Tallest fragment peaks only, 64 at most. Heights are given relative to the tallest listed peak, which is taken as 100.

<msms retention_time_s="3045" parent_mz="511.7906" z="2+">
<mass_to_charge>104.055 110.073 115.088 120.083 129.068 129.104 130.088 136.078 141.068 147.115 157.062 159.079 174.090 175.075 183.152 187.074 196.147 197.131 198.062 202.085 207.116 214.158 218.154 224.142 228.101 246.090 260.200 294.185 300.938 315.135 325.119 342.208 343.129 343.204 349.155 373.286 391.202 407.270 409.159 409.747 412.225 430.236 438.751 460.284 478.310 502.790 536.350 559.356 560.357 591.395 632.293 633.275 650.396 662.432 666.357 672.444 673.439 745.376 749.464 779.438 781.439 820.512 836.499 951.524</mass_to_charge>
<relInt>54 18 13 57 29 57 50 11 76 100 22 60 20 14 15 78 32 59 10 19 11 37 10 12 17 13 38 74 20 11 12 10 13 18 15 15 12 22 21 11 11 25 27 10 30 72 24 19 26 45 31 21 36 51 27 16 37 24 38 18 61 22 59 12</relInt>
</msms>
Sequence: ADSSALAIFK
Posterior probability: 0.90
Mods: none | Precursor error: +21.7 ppm | Intensity explained: 40% | Bond coverage: 9 of 9 | Protein: Gamma-glutamyl phosphate reductase (proA, A0A7Z8D065) | Position in protein: 288-297 | Organism: Carnobacterium divergens | Order taken from the database: none
Explained peaks:
147.12,y1 +K
294.19,y2 +F
407.27,y3 +I
478.31,y4 +A
591.40,y5 +L
662.43,y6 +A
749.46,y7 +S
836.50,y8 +S
951.52,y9 +D
187.07,b2 +AD
129.10,y1-H2O
130.09,y1-NH3
409.75,y8-H2O++
343.13,b4-H2O
159.08,a2
343.20,int SALA
120.08,Imm-F

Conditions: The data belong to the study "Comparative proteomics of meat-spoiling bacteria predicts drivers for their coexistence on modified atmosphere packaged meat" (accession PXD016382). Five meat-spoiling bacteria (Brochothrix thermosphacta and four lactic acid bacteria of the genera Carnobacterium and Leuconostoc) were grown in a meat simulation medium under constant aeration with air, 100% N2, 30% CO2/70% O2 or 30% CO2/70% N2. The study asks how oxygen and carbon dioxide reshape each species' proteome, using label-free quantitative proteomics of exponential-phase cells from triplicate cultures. The sample: material: bacterial cells; medium: meat simulation medium; time: exponential growth phase. Digest: trypsin. Instrument: Q Exactive HF-X, HCD.